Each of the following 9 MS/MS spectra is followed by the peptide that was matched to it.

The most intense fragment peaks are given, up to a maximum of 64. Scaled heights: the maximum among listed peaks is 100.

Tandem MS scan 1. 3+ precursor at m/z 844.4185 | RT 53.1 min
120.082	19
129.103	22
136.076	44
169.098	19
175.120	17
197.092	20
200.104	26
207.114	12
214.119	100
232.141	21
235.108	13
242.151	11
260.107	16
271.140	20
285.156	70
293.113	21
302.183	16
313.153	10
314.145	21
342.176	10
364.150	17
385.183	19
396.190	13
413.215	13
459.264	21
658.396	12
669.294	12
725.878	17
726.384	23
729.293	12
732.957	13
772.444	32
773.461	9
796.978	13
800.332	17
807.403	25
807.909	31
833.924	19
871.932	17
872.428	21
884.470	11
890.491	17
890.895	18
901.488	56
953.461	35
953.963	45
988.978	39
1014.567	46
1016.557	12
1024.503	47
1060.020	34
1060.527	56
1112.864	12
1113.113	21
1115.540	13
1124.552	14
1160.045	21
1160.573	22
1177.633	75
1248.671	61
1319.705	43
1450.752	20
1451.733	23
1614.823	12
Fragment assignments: y1 175.12, y2 232.14, y4 459.26, y6 658.40, y7 772.44, y8 901.49, y9 1014.57, y10 1177.63, y11 1248.67, y12 1319.71, y13 1450.75, y13^2 725.88, y14^2 807.40, y15^2 871.93, y16^2 953.46, y17^2 988.98, y18^2 1024.50, y19^2 1060.02, b2 214.12, b3 285.16, b4 413.22, y8-NH3 884.47, y20-NH3^2 1115.54, b2-NH3 197.09, b4-NH3 396.19, internal AQ 200.10, internal AY-CO 207.11, internal AY 235.11, internal AQA 271.14, internal YE 293.11, internal NAQ 314.15, internal AQAA 342.18, internal AYE 364.15, internal NAQA 385.18, Imm-Y 136.08, y13^2 iso1 726.38, y14^2 iso1 807.91, y15^2 iso1 872.43, y16^2 iso1 953.96, y19^2 iso1 1060.53
Candidate sequences: {"VNAQAAAYEYMAAYIENAKQVGR": "99%"}

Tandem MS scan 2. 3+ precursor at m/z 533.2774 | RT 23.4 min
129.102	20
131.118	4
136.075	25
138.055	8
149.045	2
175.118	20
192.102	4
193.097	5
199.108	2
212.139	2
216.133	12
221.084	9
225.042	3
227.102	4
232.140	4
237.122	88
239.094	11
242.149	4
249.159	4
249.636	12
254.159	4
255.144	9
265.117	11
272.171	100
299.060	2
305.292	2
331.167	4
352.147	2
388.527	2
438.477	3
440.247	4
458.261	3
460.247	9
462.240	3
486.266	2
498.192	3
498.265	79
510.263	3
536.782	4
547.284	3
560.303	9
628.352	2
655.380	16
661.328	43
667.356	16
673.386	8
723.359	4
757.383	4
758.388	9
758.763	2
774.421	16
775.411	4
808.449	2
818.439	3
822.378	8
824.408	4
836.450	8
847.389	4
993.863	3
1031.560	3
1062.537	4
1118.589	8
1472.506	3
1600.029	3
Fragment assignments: y1 175.12, y2 272.17, y4 498.27, y4^2 249.64, y5 661.33, y5^2 331.17, y6 774.42, y8 1031.56, y9 1118.59, y11^2 667.36, b2 265.12, b3 352.15, b7 824.41, y2-H2O 254.16, y2-NH3 255.14, y6-NH3 757.38, b4-H2O 462.24, b8-H2O^2 460.25, a2 237.12, internal PE-CO 199.11, internal SK 216.13, internal PE 227.10, internal SEKI 458.26, Imm-Y 136.08
Candidate sequences: {"TYSKSEKIYPEPR": "99%"}

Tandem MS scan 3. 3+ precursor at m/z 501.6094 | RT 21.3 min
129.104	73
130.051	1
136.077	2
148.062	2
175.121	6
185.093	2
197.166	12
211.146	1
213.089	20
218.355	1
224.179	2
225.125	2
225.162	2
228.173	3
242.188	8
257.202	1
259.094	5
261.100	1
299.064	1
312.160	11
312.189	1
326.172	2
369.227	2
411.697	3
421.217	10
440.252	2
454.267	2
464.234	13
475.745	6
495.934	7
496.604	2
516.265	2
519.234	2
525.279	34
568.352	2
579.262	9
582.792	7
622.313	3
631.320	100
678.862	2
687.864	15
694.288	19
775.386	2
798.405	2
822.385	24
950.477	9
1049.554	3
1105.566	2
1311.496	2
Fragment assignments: y1 175.12, y4 464.23, y5 579.26, y6 694.29, y7 822.39, y7^2 411.70, y8 950.48, y8^2 475.75, y9 1049.55, y9^2 525.28, y10^2 582.79, y11^2 631.32, y11^3 421.22, y12^2 687.86, b2 242.19, b4 454.27, y11-H2O^2 622.31, y12-H2O^2 678.86, b2-H2O 224.18, b2-NH3 225.16, precursor-NH3^3 495.93, internal PD-CO 185.09, internal LP 211.15, internal PD 213.09, internal VK 228.17, internal KK 257.20, internal PDV 312.16, internal LPD 326.17, internal PDVK 440.25, internal PDVKK 568.35
Candidate sequences: {"KLPDVKKDDMSAR": "99%"}

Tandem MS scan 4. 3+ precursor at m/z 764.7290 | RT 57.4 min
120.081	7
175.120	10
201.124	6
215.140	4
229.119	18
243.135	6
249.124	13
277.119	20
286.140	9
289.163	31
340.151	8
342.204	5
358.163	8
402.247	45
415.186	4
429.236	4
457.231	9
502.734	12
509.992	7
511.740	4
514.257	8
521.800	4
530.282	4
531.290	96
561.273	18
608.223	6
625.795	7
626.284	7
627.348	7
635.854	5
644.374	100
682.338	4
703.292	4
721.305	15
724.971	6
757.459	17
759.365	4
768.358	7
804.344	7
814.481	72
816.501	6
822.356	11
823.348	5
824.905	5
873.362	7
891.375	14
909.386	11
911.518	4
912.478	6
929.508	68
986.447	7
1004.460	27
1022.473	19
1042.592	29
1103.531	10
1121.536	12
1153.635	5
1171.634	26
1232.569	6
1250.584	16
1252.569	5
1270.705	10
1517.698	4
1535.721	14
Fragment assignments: y1 175.12, y2 289.16, y3 402.25, y4 531.29, y5 644.37, y6 757.46, y7 814.48, y8 929.51, y9 1042.59, y9^2 521.80, y10 1171.63, y11 1270.71, y11^2 635.85, b2 277.12, b5 608.22, b6 721.31, b7 822.36, b8 909.39, b9 1022.47, b10 1121.54, b11 1250.58, b14 1535.72, y5-NH3 627.35, y8-NH3 912.48, y10-H2O 1153.64, b6-H2O 703.29, b7-H2O 804.34, b8-H2O 891.38, b9-H2O 1004.46, b10-H2O 1103.53, b11-H2O 1232.57, b14-H2O 1517.70, a2 249.12, internal SI 201.12, internal LT 215.14, internal DL 229.12, internal EL 243.14, internal LDG 286.14, internal EDL-H2O 340.15, internal IVE 342.20, internal EDL 358.16, internal ELDG 415.19, internal SIVE 429.24, internal VELD 457.23, Imm-F 120.08
Candidate sequences: {"FESEDLTSIVELDGLLEINR": "99%"}

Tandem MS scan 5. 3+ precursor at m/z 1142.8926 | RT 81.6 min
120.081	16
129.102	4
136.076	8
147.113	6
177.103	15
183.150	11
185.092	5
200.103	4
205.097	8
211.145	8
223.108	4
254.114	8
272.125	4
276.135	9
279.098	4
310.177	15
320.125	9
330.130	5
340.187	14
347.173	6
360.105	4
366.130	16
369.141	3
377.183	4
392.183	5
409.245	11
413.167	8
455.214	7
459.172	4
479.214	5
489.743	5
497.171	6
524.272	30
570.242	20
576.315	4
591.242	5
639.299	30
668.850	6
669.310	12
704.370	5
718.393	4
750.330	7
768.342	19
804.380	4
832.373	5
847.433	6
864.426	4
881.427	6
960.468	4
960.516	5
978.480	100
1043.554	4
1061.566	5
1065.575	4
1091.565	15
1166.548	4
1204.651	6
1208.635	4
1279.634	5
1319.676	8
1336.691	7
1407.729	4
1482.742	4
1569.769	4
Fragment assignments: y1 147.11, y2 310.18, y3 409.25, y4 524.27, y5 639.30, y6 768.34, y7 881.43, y8 978.48, y8^2 489.74, y9 1091.57, y10 1204.65, y11 1319.68, y12 1482.74, y13 1569.77, b2 205.10, b3 320.13, b6 591.24, b11 1166.55, b12 1279.63, y1-H2O 129.10, y6-H2O 750.33, y8-H2O 960.47, a2 177.10, internal LP-CO 183.15, internal PS 185.09, internal QA 200.10, internal LP 211.15, internal PSS-H2O 254.11, internal PSS 272.13, internal FQ 276.14, internal YD 279.10, internal N(deam)DV 330.13, internal PIE 340.19, internal FQA 347.17, internal EN(deam)D 360.11, internal SYD 366.13, internal TFQ 377.18, internal YDL 392.18, internal PIEN(deam) 455.21, internal EN(deam)DV 459.17, internal SYDL 479.21, internal MSYD 497.17, internal PIEN(deam)D 570.24, internal PVLHE 576.32, internal PIEN(deam)DV 669.31, Imm-F 120.08, Imm-Y 136.08
Candidate sequences: {"GFDPSSPVLHELTFQAMSYDLLPIEN(deam)DVYK": "90%"}

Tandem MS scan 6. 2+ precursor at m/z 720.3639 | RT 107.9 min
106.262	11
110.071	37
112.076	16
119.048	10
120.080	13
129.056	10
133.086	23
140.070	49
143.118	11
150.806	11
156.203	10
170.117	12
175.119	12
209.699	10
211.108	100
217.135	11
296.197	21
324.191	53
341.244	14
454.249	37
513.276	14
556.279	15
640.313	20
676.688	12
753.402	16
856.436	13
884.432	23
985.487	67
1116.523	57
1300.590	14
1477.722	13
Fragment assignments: y1 175.12, y4 454.25, y6 640.31, y7 753.40, y8 884.43, y9 985.49, y10 1116.52, b1 140.07, b2 211.11, b3 324.19, b5 556.28, a1 112.08, a3 296.20, Imm-H 110.07
Candidate sequences: {"(ac)-PAIMTMLADHAAR": "99%"}

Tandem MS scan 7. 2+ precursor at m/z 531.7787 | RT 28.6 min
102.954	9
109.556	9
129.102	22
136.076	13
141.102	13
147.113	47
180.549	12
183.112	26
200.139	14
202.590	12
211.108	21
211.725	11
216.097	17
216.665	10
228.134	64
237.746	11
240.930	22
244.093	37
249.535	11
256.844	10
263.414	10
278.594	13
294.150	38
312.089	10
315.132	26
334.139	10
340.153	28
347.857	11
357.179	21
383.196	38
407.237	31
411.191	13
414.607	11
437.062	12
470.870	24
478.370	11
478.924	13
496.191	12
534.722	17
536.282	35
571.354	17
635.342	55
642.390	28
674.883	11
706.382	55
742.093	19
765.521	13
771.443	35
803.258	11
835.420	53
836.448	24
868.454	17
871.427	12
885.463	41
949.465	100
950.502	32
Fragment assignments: y1 147.11, y2 294.15, y3 407.24, y4 536.28, y5 635.34, y6 706.38, y7 835.42, y8 949.47, b2 228.13, b3 357.18, y1-H2O 129.10, b2-NH3 211.11, b3-NH3 340.15, b4-NH3 411.19, a2 200.14, internal NE-CO 216.10, internal NE 244.09, internal NEA 315.13
Candidate sequences: {"INEAVELM(ox)K": "99%"}

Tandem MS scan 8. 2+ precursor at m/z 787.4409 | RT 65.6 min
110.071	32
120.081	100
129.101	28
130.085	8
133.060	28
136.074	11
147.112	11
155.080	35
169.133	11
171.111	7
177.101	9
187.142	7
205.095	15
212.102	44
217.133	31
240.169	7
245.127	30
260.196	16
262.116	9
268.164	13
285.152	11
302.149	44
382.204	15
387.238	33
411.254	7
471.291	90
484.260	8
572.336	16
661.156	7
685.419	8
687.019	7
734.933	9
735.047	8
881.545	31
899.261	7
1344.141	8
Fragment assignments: y1 147.11, y2 260.20, y4 471.29, y5 572.34, y6 685.42, y8 881.55, b2 245.13, b3 302.15, y1-H2O 129.10, y1-NH3 130.09, a2 217.13, internal PG 155.08, internal GI 171.11, internal PN 212.10, internal PGI 268.16, internal GIN 285.15, internal PGIN 382.20, Imm-F 120.08, Imm-Y 136.07
Candidate sequences: {"FPGINYPVLTPNLK selected as M+1": "90%"}

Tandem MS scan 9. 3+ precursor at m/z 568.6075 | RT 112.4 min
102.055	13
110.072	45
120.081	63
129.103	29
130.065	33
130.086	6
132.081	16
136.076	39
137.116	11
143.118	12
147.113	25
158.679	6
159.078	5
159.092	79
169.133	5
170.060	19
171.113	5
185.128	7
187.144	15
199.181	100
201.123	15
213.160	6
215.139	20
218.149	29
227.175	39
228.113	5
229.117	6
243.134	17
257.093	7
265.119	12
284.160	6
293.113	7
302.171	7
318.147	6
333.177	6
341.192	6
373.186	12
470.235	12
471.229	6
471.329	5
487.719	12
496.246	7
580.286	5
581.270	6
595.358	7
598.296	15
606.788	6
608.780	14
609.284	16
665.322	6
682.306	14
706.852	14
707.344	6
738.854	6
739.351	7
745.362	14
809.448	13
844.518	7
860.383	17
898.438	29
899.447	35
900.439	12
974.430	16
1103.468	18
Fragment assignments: y1 147.11, y3 341.19, y4 470.24, y5 598.30, y6 745.36, y6^2 373.19, y7 860.38, y8 974.43, y8^2 487.72, y9 1103.47, y10^2 608.78, y11^2 665.32, y1-H2O 129.10, y1-NH3 130.09, y5-H2O 580.29, y5-NH3 581.27, internal STI-H2O 284.16, internal STI 302.17, Imm-E 102.06, Imm-H 110.07, Imm-F 120.08, Imm-W 159.09, y10^2 iso1 609.28
Candidate sequences: {"WSTIIENN(deam)FQEGHK": "95%"}

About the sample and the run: Biological source: Homo sapiens. Proteolytic enzyme: trypsin. How were the ions fragmented? By HCD.